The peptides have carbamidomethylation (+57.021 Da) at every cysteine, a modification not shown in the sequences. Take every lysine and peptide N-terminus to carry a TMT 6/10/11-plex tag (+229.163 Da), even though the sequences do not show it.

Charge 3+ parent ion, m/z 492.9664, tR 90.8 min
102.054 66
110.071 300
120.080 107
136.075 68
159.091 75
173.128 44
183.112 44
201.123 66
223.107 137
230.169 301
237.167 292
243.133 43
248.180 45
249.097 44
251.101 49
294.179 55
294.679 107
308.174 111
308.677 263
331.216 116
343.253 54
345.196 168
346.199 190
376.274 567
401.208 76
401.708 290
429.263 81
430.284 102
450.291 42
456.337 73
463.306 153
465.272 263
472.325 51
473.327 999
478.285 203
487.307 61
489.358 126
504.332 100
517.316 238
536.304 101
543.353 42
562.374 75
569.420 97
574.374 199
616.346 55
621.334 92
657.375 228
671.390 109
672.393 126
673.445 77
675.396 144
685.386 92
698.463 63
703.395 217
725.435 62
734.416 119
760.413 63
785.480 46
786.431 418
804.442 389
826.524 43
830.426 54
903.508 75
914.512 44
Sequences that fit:
1. TVSWTVTPK	0.99
Mods: only the fixed ones; Theoretical neutral mass: 1475.8754 Da; Backbone bonds with an ion: 8 of 8; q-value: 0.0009; Source protein: Pregnancy zone protein-like (PZP, A0ABI7YCX2); Residues: 862-870; Neutral mass: 1475.877 Da; Order taken from the database: none
Peak annotations: 473.327 = y2; 376.274 = y1; 786.431 = b5-H2O; 804.442 = b5; 230.169 = tag ion; 237.167 = y2^2+; 517.316 = b3; 703.395 = b4; 574.374 = y3; 675.396 = a4; 331.216 = b1; 430.284 = b2; 685.386 = b4-H2O; 673.445 = y4; 159.091 = Imm-W; 903.508 = b6; 201.123 = TV internal; 183.112 = TV-H2O internal; 173.128 = TV-CO internal

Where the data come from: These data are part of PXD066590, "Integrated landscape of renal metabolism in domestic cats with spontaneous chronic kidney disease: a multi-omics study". Organism(s): Felis catus. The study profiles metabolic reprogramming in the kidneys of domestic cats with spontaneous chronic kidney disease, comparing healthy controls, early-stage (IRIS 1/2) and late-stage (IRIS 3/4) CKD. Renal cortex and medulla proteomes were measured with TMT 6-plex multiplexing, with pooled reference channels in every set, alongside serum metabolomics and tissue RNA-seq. Digested with trypsin. Instrument used: Orbitrap Fusion Lumos.